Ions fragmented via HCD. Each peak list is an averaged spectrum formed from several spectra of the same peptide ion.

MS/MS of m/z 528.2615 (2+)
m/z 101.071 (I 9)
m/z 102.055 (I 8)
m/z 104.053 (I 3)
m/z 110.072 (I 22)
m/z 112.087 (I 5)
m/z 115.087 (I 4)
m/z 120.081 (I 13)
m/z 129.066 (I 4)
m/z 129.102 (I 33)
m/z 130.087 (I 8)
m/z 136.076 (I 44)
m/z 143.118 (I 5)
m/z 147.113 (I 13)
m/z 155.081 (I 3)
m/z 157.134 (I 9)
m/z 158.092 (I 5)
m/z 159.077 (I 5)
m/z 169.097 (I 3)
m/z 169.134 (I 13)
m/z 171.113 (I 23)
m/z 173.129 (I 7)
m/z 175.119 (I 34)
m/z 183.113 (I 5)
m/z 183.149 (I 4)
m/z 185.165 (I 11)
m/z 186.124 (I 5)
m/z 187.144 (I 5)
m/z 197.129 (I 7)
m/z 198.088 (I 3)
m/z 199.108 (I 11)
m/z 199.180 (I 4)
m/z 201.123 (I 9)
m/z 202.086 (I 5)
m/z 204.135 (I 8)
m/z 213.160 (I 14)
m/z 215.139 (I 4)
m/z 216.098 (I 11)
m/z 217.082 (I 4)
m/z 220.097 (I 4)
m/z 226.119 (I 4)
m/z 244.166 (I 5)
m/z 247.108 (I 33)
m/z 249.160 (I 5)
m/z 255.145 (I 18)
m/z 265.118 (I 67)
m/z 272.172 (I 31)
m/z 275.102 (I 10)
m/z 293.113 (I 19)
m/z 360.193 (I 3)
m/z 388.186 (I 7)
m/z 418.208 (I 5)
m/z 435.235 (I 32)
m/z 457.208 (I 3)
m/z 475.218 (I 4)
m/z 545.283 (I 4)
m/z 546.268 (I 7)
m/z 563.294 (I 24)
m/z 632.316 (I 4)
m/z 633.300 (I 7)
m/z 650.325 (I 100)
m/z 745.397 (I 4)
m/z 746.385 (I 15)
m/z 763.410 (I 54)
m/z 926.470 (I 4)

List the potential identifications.
EYLSQYPR, probability 99%

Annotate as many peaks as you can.
101.07  imm(Q)
102.06  a1
112.09  imm(R-NH3)
136.08  imm(Y)
158.09  y1-NH3
173.13  LS-CO internal
175.12  y1
183.11  LS-H2O internal
198.09  SQ-H2O internal
201.12  LS internal
216.10  SQ internal
255.15  y2-NH3
265.12  a2
272.17  y2
275.10  b2-H2O
293.11  b2
388.19  b3-H2O
418.21  y3-NH3
435.24  y3
475.22  b4-H2O
545.28  y4-H2O
546.27  y4-NH3
563.29  y4
632.32  y5-H2O
633.30  y5-NH3
650.33  y5
745.40  y6-H2O
746.39  y6-NH3
763.41  y6
926.47  y7

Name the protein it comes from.
Chromosome partition protein MukF (mukF, P60293), residues 384 to 391.

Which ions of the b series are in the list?
b2.

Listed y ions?
y1, y2, y3, y4, y5, y6 and y7.